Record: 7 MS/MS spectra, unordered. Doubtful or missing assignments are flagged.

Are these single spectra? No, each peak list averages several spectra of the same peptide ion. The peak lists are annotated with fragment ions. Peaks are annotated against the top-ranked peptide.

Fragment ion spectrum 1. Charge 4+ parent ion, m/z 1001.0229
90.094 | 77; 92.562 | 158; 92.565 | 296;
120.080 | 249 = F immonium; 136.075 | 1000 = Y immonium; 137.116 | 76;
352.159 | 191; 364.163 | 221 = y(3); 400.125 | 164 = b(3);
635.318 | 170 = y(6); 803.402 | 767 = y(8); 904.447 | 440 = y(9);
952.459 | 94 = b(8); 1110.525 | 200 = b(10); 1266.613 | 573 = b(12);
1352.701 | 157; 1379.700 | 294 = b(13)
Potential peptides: {"C[Pyro-carbamidomethyl]QQVTRPVASVGLYIPGGSAPLFSTVLMLATPASIAGC[Carbamidomethyl]K": 0.60}

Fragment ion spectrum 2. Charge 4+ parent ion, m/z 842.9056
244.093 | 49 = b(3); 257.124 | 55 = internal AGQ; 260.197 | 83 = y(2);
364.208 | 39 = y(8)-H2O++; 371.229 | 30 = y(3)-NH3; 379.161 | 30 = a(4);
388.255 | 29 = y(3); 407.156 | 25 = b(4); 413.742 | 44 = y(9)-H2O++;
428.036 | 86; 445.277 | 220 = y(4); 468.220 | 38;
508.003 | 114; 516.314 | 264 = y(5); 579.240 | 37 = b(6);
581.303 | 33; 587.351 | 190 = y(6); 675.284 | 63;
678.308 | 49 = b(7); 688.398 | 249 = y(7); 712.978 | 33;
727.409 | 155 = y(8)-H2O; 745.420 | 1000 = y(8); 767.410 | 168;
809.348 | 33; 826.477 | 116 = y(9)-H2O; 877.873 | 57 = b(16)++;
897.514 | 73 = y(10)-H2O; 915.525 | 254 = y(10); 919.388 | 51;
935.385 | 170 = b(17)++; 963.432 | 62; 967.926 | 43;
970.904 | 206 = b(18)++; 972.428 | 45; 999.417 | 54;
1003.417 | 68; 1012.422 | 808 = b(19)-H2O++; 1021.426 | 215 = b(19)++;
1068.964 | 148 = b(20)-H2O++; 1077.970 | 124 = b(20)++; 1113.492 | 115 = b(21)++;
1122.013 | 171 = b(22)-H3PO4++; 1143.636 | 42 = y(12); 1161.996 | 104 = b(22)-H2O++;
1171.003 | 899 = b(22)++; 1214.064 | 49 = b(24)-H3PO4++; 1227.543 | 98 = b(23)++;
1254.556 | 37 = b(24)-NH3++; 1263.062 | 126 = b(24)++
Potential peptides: {"DAGYTAVIS[Phospho]HRSGETEDATIADLAVGTAAGQIK": 0.35, "DAGYTAVISHRS[Phospho]GETEDATIADLAVGTAAGQIK": 0.35, "DAGYTAVISHRSGET[Phospho]EDATIADLAVGTAAGQIK": 0.25}

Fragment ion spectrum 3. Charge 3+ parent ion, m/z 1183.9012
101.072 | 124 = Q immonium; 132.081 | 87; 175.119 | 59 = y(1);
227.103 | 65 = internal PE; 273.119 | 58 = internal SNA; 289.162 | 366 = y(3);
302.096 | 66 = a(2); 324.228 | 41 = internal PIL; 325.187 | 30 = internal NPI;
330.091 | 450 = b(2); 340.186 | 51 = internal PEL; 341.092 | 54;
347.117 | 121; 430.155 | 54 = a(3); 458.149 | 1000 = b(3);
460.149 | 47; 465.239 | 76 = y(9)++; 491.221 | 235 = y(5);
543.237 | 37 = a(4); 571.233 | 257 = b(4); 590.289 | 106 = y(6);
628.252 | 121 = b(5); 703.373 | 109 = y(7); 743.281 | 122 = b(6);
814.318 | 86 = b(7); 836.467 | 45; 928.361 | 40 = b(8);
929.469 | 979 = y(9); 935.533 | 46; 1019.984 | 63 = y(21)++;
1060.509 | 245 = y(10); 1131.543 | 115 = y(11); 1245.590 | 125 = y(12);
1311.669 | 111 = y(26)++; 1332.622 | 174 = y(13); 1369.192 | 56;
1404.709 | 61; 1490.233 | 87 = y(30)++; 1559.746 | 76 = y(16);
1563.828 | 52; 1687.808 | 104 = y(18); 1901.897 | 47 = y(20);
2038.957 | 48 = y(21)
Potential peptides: {"C[Pyro-carbamidomethyl]WQLGDANPILFIHDVGAGGLSNAMPELVSDGGR": 0.99}
PTMs: cyclised carbamidomethylation on C1

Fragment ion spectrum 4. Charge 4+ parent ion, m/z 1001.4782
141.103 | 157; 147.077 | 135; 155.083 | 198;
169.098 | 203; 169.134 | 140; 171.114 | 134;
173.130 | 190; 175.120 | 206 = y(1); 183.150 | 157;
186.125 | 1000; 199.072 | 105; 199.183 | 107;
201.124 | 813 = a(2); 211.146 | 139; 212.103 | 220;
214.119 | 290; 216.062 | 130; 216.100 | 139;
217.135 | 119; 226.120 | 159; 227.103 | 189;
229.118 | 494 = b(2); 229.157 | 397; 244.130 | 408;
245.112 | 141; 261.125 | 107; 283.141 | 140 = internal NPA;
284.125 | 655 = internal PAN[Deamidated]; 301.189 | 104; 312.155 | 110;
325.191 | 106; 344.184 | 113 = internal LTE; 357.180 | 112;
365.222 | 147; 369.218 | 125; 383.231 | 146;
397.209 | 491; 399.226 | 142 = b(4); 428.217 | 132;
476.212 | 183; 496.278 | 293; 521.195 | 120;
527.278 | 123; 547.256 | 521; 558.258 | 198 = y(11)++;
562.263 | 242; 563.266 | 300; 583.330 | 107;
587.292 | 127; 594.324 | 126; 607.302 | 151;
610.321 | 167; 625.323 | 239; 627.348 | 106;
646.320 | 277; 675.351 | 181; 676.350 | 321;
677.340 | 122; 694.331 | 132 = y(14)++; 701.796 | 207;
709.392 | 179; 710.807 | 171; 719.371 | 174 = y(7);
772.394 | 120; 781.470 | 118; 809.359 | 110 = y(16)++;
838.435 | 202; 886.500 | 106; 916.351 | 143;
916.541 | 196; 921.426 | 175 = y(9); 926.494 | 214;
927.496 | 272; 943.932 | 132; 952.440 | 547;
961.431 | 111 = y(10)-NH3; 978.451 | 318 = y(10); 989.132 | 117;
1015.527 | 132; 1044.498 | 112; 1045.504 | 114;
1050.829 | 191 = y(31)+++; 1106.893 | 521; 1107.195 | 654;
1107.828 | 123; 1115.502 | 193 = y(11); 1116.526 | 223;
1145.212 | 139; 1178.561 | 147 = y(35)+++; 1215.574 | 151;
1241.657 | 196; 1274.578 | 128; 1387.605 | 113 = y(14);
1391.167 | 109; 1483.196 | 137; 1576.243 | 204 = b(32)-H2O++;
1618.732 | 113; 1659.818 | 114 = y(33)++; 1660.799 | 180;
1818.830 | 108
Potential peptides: {"DLLGATNPAN[Deamidated]ALAGTLRADYADSLTENGTHGSDSVESAAR": 0.40, "DLLGATN[Deamidated]PANALAGTLRADYADSLTENGTHGSDSVESAAR": 0.25, "DLLGATNPANALAGTLRADYADSLTEN[Deamidated]GTHGSDSVESAAR": 0.20}

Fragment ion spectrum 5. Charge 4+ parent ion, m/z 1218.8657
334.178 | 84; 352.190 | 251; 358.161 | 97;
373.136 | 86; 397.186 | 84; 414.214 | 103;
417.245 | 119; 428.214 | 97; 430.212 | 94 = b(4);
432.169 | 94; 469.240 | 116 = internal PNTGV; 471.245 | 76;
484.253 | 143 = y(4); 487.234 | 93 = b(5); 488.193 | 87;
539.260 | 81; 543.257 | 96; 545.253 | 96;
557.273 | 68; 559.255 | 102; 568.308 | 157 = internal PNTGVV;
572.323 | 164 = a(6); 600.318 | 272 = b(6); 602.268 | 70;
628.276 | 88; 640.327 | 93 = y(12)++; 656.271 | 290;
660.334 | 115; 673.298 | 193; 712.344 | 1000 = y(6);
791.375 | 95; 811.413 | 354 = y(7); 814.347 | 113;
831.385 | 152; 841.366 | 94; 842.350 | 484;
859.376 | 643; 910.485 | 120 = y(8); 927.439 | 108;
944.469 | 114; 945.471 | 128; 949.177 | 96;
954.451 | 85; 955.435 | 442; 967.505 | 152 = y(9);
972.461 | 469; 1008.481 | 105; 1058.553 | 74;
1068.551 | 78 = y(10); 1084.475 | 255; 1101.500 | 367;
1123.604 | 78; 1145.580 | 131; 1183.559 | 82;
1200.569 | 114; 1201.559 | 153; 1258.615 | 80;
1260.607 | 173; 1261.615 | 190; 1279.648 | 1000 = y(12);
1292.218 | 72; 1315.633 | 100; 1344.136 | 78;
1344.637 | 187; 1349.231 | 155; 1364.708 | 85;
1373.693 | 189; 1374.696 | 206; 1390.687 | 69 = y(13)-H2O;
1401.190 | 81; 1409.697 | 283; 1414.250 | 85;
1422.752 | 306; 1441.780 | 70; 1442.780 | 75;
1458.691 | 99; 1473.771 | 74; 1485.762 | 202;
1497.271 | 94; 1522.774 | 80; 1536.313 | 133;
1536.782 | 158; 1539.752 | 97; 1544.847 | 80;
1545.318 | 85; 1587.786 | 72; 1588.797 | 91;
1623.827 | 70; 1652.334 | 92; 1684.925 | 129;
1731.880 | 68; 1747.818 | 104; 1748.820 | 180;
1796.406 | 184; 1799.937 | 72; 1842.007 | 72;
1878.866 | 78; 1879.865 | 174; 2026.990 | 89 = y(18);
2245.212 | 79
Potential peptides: {"C[Carbamidomethyl]GIVGLPN[Deamidated]VGKSTLFNALTKAGIEAAN[Deamidated]FPFC[Carbamidomethyl]TIEPNTGVVPMPDPR": 0.35, "C[Carbamidomethyl]GIVGLPNVGKSTLFN[Deamidated]ALTKAGIEAAN[Deamidated]FPFC[Carbamidomethyl]TIEPNTGVVPMPDPR": 0.25, "C[Carbamidomethyl]GIVGLPN[Deamidated]VGKSTLFN[Deamidated]ALTKAGIEAANFPFC[Carbamidomethyl]TIEPNTGVVPMPDPR": 0.25}

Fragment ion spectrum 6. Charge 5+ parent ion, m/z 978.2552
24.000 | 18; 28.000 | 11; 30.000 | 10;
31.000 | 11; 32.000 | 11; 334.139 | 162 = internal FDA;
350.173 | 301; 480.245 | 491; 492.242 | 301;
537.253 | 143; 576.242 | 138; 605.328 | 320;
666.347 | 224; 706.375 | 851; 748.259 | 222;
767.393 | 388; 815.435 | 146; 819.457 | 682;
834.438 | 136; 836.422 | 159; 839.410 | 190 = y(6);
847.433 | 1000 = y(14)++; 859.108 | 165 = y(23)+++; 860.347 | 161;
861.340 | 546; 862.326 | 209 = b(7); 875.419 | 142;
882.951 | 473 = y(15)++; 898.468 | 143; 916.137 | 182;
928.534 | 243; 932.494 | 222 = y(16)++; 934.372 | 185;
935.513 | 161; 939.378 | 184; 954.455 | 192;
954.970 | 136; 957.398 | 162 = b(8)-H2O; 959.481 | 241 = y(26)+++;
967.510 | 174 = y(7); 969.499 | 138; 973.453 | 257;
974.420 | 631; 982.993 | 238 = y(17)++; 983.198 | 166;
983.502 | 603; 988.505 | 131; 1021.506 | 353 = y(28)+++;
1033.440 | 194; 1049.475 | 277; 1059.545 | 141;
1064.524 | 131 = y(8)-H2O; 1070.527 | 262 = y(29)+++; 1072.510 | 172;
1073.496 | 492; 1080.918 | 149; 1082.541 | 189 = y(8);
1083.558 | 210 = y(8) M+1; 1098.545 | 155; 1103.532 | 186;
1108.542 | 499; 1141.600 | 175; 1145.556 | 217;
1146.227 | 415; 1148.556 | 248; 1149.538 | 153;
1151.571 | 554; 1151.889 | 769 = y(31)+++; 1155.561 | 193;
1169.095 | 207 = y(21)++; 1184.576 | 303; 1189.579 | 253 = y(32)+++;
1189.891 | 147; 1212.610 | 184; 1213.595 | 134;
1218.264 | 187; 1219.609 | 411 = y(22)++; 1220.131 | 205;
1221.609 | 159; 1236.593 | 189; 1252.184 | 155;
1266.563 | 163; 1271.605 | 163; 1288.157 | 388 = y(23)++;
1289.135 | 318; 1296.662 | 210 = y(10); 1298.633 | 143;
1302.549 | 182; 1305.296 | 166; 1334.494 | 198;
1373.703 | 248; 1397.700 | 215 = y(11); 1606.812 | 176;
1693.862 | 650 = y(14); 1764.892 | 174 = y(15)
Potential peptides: {"DKN[Deamidated]DN[Deamidated]C[Carbamidomethyl]IIVC[Carbamidomethyl]SIEN[Deamidated]FDAMGIHTGDSITVAPAQTLTDKEYQIMR": 0.90}
PTMs: deamidation on N3, deamidation on N5, carbamidomethylation on C6, carbamidomethylation on C10 and deamidation on N14

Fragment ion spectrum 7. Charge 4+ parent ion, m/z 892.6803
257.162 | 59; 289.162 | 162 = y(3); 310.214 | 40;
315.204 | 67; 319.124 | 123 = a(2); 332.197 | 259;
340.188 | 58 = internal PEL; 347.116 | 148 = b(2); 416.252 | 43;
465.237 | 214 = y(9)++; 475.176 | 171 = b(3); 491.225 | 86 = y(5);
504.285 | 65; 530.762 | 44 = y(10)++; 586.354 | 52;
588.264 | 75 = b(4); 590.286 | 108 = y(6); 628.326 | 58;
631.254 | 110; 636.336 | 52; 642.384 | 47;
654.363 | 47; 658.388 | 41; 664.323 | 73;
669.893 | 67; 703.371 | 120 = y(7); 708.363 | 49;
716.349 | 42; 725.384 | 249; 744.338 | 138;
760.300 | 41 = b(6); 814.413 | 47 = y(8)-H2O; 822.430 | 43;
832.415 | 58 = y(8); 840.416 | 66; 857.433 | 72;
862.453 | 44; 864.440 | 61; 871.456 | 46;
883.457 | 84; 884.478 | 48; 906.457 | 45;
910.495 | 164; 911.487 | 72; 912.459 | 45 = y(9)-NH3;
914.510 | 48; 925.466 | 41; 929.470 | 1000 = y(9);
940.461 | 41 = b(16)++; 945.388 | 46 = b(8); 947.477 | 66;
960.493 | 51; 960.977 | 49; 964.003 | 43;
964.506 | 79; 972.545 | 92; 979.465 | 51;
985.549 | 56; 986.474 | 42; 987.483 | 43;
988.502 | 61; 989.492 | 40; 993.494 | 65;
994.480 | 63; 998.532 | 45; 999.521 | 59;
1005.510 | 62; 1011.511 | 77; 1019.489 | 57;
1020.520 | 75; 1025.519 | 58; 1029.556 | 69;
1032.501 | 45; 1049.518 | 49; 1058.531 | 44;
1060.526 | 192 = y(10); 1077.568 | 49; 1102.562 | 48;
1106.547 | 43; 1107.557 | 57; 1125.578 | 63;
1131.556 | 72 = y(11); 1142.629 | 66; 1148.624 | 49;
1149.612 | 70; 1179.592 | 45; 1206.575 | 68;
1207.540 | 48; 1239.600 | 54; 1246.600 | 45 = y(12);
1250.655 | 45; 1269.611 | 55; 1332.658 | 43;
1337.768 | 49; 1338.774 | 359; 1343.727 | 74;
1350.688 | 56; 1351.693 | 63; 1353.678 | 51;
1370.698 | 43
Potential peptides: {"C[Carbamidomethyl]WQLGDANPILFIHDVGAGGLSN[Deamidated]AMPELVSDGGR": 0.70, "C[Carbamidomethyl]WQLGDAN[Deamidated]PILFIHDVGAGGLSNAMPELVSDGGR": 0.20}

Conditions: The material is from Escherichia coli. Fragment ions were generated by HCD.